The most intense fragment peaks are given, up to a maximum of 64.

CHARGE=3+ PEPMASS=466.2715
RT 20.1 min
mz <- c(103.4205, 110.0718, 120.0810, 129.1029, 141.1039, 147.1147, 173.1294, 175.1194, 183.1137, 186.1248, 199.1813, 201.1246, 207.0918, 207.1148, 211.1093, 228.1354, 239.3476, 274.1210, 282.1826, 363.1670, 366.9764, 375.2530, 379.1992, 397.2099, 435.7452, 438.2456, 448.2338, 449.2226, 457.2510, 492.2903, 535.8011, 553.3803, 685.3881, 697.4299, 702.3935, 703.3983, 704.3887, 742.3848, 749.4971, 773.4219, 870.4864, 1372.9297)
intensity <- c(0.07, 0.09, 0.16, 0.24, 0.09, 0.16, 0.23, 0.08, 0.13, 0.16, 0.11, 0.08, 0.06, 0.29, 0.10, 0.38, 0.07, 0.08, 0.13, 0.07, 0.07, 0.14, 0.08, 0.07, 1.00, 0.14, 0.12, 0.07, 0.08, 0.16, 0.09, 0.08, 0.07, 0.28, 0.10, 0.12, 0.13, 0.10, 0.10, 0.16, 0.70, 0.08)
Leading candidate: LNVSIPAGVRDGAK
Match confidence: 0.99
Calculated mass: 1395.7834 Da; Precursor mass error: +6.6 ppm; Intensity explained: 50%; Cleavages seen: 7 of 13; From protein: Molecular chaperone DnaJ (C3Y92_06820, A0A4V0YQN9); Location: 200-213; Observed mass: 1395.793 Da; Order not fixed by the main ion series: L1-N2, G8-A13
Identified fragments: y9^2 (435.7452) | y9 (870.4864) | b2 (228.1354) | y1-H2O (129.1029) | y10^2 (492.2903) | y8 (773.4219) | y1 (147.1147) | internal-IPA (282.1826) | y7 (702.3935) | b2-NH3 (211.1093) | y11^2 (535.8011) | y2-NH3 (201.1246) | b4-NH3 (397.2099)

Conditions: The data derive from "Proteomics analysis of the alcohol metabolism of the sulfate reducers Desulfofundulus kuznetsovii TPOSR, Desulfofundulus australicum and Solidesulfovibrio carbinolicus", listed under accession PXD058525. Experimental condition: material: cells; genotype: wild type; treatment: electron donor: ethanol; dose: 20 mM; medium: sulfate basal medium with cobalt and vitamin B12; time: mid-exponential phase. Peptides were produced with trypsin as the protease. The fragmentation method was HCD, and the measurements were made on Orbitrap Exploris 480.